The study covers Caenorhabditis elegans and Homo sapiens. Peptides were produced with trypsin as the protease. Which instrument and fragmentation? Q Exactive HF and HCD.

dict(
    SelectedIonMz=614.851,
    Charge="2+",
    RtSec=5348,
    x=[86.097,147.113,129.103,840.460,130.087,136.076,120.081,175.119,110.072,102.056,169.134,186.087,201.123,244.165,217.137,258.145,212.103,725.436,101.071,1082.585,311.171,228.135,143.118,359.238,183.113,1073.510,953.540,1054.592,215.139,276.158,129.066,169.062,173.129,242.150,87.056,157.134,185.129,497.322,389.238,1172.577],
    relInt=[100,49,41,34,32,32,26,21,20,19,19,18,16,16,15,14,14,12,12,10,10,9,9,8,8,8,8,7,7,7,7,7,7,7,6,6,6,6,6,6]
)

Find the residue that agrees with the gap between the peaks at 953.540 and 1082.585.
Taking the difference yields 129.045, in agreement with glutamate (E), residue mass 129.043.

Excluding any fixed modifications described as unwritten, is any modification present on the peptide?
The answer is yes: deamidation on N6.

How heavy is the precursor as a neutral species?
Result 1227.687 Da; calc: (m/z − 1.00728) × 2.

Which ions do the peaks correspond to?
147.113 y1 +K, 276.158 y2 +E, 389.238 y3 +L, 228.135 b2 +LN, 497.322 b4 +IR, 725.436 b6 +LN(+0.98), 840.460 b7 +D, 953.540 b8 +L, 1082.585 b9 +E, 129.103 y1-H2O, 130.087 y1-NH3, 258.145 y2-H2O, 1054.592 a9, 86.097 L/I immonium, 87.056 N immonium, 102.056 E immonium

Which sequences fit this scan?
LNIRLN(+0.98)DLEK, 0.95

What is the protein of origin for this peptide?
Ribosomal Protein, Small subunit (rps-15a, O17218, Caenorhabditis elegans), residues 79 to 88.

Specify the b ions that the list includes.
b2, b4, b6, b7, b8 and b9.

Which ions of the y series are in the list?
y1, y2 and y3.